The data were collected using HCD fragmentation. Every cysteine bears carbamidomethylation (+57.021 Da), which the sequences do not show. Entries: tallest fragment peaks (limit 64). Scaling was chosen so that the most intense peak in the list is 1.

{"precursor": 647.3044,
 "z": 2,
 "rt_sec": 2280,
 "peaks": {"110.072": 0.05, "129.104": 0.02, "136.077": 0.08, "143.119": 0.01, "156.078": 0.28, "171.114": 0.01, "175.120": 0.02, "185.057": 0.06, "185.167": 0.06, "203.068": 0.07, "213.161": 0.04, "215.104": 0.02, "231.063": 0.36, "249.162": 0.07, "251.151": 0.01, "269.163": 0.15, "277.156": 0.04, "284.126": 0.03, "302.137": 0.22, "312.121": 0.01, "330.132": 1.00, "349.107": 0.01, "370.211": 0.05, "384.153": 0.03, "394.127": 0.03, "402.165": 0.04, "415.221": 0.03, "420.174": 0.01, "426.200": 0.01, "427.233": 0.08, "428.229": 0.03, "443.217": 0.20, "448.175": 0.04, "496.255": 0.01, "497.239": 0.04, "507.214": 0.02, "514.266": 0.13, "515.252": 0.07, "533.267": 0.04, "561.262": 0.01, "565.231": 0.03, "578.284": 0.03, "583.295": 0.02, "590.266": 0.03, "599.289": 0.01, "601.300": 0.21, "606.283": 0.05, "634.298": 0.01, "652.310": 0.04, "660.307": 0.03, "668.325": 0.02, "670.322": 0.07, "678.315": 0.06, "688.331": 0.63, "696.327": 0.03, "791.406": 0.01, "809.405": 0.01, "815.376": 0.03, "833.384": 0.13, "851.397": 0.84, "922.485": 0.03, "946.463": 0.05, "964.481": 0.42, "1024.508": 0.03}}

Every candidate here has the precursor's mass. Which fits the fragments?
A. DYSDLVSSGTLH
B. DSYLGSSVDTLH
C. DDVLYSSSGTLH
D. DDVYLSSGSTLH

Best fit: C

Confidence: 99%
Interpreted peaks:
y1: 156.078
y2: 269.163
y3: 370.211
y4: 427.233
y5: 514.266
y6: 601.300
y7: 688.331
y8: 851.397
y8^2+: 426.200
y9: 964.481
b2: 231.063
b3: 330.132
b4: 443.217
b5: 606.283
y2-H2O: 251.151
y5-H2O: 496.255
y7-H2O: 670.322
y8-H2O: 833.384
y9-H2O: 946.463
b3-H2O: 312.121
a2: 203.068
a3: 302.137
a4: 415.221
a5: 578.284
int VL-CO: 185.167
int VL: 213.161
int DV: 215.104
int LY-CO: 249.162
int LY: 277.156
immonium H: 110.072
immonium Y: 136.077